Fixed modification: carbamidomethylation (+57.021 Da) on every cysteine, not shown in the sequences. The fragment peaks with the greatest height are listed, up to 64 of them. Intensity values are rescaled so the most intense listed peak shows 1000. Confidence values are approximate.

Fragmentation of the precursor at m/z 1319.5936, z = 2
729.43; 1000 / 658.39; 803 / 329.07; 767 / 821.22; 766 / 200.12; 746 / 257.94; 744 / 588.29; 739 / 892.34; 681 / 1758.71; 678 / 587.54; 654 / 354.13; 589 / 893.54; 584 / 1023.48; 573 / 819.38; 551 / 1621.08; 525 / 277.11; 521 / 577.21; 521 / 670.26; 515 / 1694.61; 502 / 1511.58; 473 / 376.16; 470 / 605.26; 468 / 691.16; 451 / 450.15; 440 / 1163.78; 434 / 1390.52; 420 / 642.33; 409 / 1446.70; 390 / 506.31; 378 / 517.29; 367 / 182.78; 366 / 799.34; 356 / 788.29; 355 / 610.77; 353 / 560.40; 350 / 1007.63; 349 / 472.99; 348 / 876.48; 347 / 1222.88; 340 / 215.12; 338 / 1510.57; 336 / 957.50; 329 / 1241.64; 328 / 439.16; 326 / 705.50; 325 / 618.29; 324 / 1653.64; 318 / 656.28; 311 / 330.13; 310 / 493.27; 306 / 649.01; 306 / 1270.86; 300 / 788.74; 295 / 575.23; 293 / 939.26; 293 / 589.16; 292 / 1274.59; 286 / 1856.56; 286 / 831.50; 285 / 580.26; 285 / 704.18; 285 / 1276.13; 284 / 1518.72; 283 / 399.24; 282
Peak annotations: y6 658.39, y7 +A 729.43, y8 +Y 892.34, y9 +M 1023.48, y11 +M[Oxidation]A 1241.64, y14++ +GEM[Oxidation] 788.29, y15++ +S 831.50, b2 +AQ 200.12, b3 +E 329.07, b5 +IY 605.26, b5-NH3 588.29, b7-H2O 799.34, b5-NH3 iso1 589.16
Call: AQEIYIVCSGEM[Oxidation]M[Oxidation]AMYAANNIAR
Estimated probability: 90%
Could also be: AQEIYIVCSGEM[Oxidation]MAM[Oxidation]YAANNIAR, 5%
These differ only in where the modification sits.
Calculated mass: 2637.1696 Da
Error: +1.2 ppm
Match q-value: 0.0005
Taxon: Trichodesmium erythraeum

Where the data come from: The sample was sourced from Trichodesmium erythraeum IMS101. Conditions of this sample: strain: IMS101. The protease here was trypsin. Run on Orbitrap Fusion. Fragment tolerance: 0.5 m/z.